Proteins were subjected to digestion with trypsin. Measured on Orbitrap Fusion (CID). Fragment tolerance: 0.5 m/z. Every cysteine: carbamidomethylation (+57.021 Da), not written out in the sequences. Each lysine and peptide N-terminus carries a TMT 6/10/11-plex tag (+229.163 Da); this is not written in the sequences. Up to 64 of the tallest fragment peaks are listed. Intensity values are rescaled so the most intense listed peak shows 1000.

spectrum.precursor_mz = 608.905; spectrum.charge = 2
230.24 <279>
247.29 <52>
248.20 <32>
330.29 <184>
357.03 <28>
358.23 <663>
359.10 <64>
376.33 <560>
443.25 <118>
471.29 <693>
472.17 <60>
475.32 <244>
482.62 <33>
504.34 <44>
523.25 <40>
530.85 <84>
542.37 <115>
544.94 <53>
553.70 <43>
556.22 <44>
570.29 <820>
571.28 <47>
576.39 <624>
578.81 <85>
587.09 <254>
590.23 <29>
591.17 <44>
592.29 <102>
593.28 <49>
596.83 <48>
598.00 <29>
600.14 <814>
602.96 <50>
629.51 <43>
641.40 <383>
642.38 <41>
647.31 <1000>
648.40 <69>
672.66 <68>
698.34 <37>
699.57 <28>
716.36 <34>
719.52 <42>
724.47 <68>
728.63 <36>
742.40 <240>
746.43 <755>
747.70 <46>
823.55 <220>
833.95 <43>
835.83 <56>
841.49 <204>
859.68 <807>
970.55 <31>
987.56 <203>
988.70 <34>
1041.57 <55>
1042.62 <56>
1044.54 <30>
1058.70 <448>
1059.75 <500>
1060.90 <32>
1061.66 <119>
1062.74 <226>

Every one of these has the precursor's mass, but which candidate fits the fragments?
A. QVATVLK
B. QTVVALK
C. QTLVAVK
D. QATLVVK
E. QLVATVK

Answer: E (QLVATVK). Matching b and y ions: 6 for A, 6 for B, 6 for C, 6 for D and 12 for E.

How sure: 0.99
Peak assignments:
376.33	y1
475.32	y2
576.39	y3
647.31	y4
746.43	y5
859.68	y6
358.23	b1
471.29	b2
570.29	b3
641.40	b4
742.40	b5
841.49	b6
724.47	b5-H2O
823.55	b6-H2O
330.29	a1
443.25	a2
542.37	a3
600.14	p-H2O^2
359.10	b1 isotope
472.17	b2 isotope
571.28	b3 isotope
642.38	b4 isotope
648.40	y4 isotope